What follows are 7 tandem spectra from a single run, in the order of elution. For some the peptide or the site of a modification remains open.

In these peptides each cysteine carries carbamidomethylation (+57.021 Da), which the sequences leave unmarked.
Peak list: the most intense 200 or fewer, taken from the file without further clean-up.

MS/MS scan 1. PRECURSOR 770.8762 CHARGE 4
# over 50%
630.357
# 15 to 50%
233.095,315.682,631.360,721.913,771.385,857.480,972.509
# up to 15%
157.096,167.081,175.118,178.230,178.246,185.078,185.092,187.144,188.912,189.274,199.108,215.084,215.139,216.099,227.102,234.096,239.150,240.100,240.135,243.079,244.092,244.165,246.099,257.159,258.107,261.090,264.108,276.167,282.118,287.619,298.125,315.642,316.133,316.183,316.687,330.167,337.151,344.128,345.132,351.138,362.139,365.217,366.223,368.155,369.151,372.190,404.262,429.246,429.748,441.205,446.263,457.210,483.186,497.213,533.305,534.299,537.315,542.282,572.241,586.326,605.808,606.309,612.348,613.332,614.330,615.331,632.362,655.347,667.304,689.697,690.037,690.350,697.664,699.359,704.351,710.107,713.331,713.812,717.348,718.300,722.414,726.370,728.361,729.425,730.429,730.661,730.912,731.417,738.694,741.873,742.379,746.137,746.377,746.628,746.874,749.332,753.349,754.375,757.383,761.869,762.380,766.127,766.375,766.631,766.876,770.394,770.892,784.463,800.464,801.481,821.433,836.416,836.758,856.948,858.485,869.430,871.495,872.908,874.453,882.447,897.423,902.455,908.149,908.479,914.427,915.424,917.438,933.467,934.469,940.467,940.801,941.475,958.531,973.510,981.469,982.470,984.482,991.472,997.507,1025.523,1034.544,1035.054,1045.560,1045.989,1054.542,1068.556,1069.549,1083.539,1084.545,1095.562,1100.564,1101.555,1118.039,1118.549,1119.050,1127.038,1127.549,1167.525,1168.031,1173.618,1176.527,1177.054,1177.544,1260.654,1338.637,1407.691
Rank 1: unknown

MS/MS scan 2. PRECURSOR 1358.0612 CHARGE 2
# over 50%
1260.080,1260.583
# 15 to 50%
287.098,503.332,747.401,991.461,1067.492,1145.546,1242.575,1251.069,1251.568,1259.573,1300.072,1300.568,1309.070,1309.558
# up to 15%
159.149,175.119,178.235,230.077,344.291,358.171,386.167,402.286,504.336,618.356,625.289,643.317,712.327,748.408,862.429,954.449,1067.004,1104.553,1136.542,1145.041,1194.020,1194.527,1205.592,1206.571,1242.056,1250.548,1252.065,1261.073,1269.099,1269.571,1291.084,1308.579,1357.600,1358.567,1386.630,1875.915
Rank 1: NDGVKES[+79.9663]SESTNT[+79.9663]TIEDEDTKVR at M+1, probability 0.15; else NDGVKES[+79.9663]S[+79.9663]ESTNTTIEDEDTKVR at M+1, probability 0.15; else NDGVKES[+79.9663]SES[+79.9663]TNTTIEDEDTKVR at M+1, probability 0.15; else NDGVKESS[+79.9663]ESTNT[+79.9663]TIEDEDTKVR at M+1, probability 0.10
Peak identities, taking the likeliest candidate: 175.119 y1, 402.286 y3, 503.332 y4, 618.356 y5, 747.401 y6, 862.429 y7, 991.461 y8, 1104.553 y9, 1205.592 y10, 1386.630 y11, 230.077 b2, 287.098 b3, 386.167 b4, 643.317 b6, 1194.020 y21-H3PO4²⁺, 625.289 b6-H2O, 712.327 b7-H3PO4, 358.171 a4, 1308.579 p-H3PO4²⁺, 504.336 y4+i, 748.408 y6+i, 1194.527 y21-H3PO4²⁺+i, 1309.070 p-H3PO4²⁺+i

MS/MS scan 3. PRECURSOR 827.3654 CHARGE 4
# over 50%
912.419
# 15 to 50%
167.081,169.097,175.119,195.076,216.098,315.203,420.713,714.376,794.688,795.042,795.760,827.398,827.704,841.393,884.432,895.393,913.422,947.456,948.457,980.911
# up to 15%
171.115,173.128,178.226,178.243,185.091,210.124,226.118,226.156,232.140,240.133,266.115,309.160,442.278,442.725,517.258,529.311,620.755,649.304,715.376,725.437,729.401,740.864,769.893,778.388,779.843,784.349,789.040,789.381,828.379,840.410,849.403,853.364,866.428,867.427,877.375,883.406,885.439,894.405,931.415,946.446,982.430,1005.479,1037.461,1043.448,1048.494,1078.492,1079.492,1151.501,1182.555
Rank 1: KPGNNEGSGAPS[+79.9663]PLSKSS[+79.9663]PATTVT[+79.9663]SPNSTPAK, probability 0.35; else KPGNNEGSGAPS[+79.9663]PLSKS[+79.9663]SPATTVTS[+79.9663]PNSTPAK, probability 0.30; else KPGNNEGSGAPS[+79.9663]PLSKS[+79.9663]SPATTVT[+79.9663]SPNSTPAK, probability 0.05
Peak identities, taking the likeliest candidate: 315.203 y3, 714.376 y7, 982.430 y9, 1182.555 y11, 853.364 y16²⁺, 226.156 b2, 784.349 b8, 841.393 b9, 912.419 b10, 442.725 y9-H3PO4²⁺, 894.405 b10-H2O, 895.393 b10-NH3, 1078.492 b12-H3PO4, 884.432 a10, 216.098 int. SGA, 226.118 int. GAP, 715.376 y7+i, 885.439 a10+i, 913.422 b10+i, 1079.492 b12-H3PO4+i

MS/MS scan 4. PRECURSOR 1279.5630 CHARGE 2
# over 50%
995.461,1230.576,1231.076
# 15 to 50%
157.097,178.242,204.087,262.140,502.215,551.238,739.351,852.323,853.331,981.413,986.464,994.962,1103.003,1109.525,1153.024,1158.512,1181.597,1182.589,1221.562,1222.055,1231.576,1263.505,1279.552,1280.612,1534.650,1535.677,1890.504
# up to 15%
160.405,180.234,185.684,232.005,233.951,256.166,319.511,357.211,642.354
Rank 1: GVVTN[+0.9840]GLDVS[+79.9663]PAEEKKGEDSSDDK at M+1, probability 0.80
Peak identities: 262.140 y2, 551.238 y5, 852.323 y8, 157.097 b2, 256.166 b3, 357.211 b4, 642.354 b7, 853.331 y8+i

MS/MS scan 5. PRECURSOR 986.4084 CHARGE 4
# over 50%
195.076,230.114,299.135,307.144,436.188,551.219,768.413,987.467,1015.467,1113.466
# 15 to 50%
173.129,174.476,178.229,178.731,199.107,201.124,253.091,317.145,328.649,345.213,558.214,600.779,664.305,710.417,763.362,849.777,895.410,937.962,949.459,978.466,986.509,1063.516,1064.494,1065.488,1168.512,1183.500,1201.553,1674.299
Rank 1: TQSIYDDKNHRES[+79.9663]NS[+79.9663]NQCVYAAHN[+0.9840]SVVIDECK, probability 0.75
Peak identities: 307.144 y2, 436.188 y3, 551.219 y4, 664.305 y5, 763.362 y6, 949.459 y8, 1064.494 y9, 1201.553 y10, 230.114 b2, 317.145 b3, 1065.488 b9, 299.135 b3-H2O, 173.129 int. SI-CO, 201.124 int. SI

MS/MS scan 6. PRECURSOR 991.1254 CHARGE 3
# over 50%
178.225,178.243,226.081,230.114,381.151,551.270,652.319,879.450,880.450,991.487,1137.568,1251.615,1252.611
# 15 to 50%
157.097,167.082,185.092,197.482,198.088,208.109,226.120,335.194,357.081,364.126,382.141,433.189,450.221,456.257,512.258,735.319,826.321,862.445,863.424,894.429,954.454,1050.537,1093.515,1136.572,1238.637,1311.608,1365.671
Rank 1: QN[+0.9840]SSPPSSLNKNNS[+79.9663]AIDSGINLTTDTSK, probability 0.15; else QNSS[+79.9663]PPSSLNKNNSAIDSGINLTTDTSK at M+1, probability 0.15; else QNSSPPSSLNKNNS[+79.9663]AIDSGINLTTDTSK at M+1, probability 0.10; else QNSSPPSSLNKN[+0.9840]NS[+79.9663]AIDSGINLTTDTSK, probability 0.10
Peak identities, taking the likeliest candidate: 335.194 y3, 450.221 y4, 551.270 y5, 652.319 y6, 879.450 y8, 1251.615 y12, 1093.515 y20²⁺, 226.081 b2-H2O, 880.450 y8+i, 1252.611 y12+i

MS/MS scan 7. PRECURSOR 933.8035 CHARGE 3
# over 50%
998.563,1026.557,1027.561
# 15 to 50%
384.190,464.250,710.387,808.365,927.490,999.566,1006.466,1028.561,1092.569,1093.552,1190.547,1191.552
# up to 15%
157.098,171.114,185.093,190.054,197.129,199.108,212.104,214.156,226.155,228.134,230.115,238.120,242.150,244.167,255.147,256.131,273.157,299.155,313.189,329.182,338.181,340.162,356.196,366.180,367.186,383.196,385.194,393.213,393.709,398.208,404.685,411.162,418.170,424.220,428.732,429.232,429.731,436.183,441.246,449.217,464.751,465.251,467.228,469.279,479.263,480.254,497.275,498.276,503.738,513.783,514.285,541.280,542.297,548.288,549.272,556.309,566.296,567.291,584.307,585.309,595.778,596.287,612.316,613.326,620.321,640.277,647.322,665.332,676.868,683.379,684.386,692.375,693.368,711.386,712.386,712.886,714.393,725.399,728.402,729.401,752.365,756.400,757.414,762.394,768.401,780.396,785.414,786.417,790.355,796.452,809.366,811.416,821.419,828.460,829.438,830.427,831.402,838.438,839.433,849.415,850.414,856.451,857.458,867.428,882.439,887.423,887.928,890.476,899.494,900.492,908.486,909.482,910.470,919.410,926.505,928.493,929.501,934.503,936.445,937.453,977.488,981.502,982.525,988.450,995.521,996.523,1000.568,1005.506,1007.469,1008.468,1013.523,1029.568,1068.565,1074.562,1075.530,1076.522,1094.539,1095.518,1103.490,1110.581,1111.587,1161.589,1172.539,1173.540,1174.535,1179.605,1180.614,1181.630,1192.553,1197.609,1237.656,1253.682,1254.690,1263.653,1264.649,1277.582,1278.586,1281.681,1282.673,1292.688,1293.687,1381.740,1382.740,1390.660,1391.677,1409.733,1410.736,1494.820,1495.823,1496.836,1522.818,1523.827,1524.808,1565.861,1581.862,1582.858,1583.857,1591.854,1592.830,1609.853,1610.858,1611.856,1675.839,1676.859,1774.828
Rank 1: unassigned

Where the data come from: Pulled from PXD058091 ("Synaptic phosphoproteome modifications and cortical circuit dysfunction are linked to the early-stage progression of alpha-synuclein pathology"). Sample source (organism): Mus musculus. Conditions of this sample: strain: C57; material: sensorimotor cortex homogenate; treatment: monomeric alpha-synuclein (control); time: 3 months post-injection; extract: phosphopeptide enrichment (PolyMAC). Protease used: trypsin. The instrument in this experiment was Orbitrap Fusion Lumos; ions were fragmented by HCD.